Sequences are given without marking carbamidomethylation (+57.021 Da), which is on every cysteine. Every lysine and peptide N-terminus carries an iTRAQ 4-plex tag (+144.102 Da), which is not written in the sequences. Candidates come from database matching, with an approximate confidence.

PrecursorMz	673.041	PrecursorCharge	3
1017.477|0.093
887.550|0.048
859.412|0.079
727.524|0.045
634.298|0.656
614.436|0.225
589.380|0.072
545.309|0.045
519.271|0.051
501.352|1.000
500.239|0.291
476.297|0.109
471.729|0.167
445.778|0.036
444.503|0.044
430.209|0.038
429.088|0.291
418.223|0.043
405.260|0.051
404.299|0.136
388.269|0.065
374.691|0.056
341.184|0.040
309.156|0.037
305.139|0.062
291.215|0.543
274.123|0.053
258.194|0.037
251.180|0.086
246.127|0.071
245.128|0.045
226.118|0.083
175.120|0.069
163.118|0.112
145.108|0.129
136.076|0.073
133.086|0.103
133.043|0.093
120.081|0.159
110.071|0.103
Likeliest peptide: CITDPQTGLCLLPLK (near certain)
Calculated mass: 2016.0991 Da; Cleavages seen: 12 of 14; From protein: Plectin (PLEC, Q15149); Residues: 4245-4259; Taxon: Homo sapiens
Explained peaks: 291.215: y1, 404.299: y2, 501.352: y3, 251.180: y3(2+), 614.436: y4, 727.524: y5, 887.550: y6, 305.139: b1, 418.223: b2, 519.271: b3, 634.298: b4, 859.412: b6, 1017.477: b8, 226.118: internal PQ, 246.127: internal LC-CO, 274.123: internal LC, 133.043: C(cam) immonium, 145.108: whole tag

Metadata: Sample species: Homo sapiens. The sample: strain: HCT116; material: cells; health: colorectal cancer; itraq mix: metastatic clone (116, 117) vs non-metastatic parent clone (114, 115). Protease for the digest: trypsin. Recorded on LTQ Orbitrap Velos.